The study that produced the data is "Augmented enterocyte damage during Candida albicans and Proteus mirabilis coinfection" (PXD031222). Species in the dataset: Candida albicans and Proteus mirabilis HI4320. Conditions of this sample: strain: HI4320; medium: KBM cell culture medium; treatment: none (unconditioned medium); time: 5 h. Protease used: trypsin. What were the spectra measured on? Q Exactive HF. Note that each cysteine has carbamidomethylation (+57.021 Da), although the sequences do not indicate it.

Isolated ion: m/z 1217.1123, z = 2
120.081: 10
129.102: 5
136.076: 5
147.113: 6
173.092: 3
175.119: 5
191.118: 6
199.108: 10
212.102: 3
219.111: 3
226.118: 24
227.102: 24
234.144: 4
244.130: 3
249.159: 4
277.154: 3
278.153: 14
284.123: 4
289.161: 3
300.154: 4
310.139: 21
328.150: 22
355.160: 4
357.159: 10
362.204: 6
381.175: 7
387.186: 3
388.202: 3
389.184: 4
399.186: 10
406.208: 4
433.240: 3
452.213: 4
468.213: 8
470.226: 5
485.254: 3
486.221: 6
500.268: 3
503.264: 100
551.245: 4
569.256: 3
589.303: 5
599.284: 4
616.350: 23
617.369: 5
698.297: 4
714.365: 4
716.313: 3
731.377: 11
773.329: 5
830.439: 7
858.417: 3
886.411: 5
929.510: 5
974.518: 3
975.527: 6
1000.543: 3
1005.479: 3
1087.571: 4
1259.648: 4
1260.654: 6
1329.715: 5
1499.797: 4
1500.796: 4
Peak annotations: y1 +K = 147.113, y2 +M = 278.153, y3 +Q = 406.208, y4 +P = 503.264, y5 +I = 616.350, y6 +D = 731.377, y7 +V = 830.439, y8 +V = 929.510, y9 +A = 1000.543, y10 +S = 1087.571, y12 +IE = 1329.715, y14 +GI = 1499.797, b2 +AF = 219.111, y1-H2O = 129.102, y3-H2O = 388.202, y3-NH3 = 389.184, y4-H2O = 485.254, b6-H2O = 599.284, a2 = 191.118, TA internal = 173.092, PE-CO internal = 199.108, PQ internal = 226.118, PE internal = 227.102, EGI internal = 300.154, PET-H2O internal = 310.139, PET internal = 328.150, PQM internal = 357.159, ESAV internal = 387.186, PETA internal = 399.186, PETAS internal = 486.221, immonium F = 120.081, y14 M+1 = 1500.796
Likeliest peptide: AFPETASTEGIIESAVVDIPQMK 0.99
Chemical formula: C107H173N25O37S; Precursor mass error: -1.8 ppm; Explained intensity: 73%; Bonds covered: 13 of 22; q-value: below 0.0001; Residues the ladder does not order: A1-F2, P3-E9, G10-I11, I12-E13